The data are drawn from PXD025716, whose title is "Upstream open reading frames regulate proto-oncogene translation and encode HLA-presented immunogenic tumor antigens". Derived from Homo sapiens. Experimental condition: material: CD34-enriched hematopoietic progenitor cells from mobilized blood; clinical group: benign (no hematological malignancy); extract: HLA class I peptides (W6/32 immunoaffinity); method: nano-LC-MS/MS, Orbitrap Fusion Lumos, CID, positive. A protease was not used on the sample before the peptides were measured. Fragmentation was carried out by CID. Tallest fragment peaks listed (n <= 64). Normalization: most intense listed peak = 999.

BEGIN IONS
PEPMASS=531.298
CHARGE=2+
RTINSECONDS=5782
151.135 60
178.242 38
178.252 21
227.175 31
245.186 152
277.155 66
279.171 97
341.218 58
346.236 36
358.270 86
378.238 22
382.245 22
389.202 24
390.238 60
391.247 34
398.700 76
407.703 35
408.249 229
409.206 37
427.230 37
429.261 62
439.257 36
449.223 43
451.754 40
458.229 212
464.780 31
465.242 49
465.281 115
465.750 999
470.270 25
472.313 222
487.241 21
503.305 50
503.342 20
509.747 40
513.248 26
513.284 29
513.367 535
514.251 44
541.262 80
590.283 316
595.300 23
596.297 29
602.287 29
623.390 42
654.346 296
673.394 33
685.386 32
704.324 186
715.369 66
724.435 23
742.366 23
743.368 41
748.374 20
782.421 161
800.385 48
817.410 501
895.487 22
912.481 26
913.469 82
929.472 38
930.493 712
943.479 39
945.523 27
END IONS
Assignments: y2 +IL at 245.186 | y3 +L at 358.270 | y4 +N at 472.313 | b5 at 590.283 | b6 +N at 704.324 | b7 +L at 817.410 | b8 +I at 930.493 | y2-H2O at 227.175 | b7-NH3 at 800.385 | b8-H2O at 912.481 | b8-NH3 at 913.469 | internal NLI at 341.218
Best hit: FLDDVNLIL (leaning) or FDVIDNLII (doubtful)
More than one peptide fits the precursor and some of the fragments.
Measured neutral mass: 1060.581 Da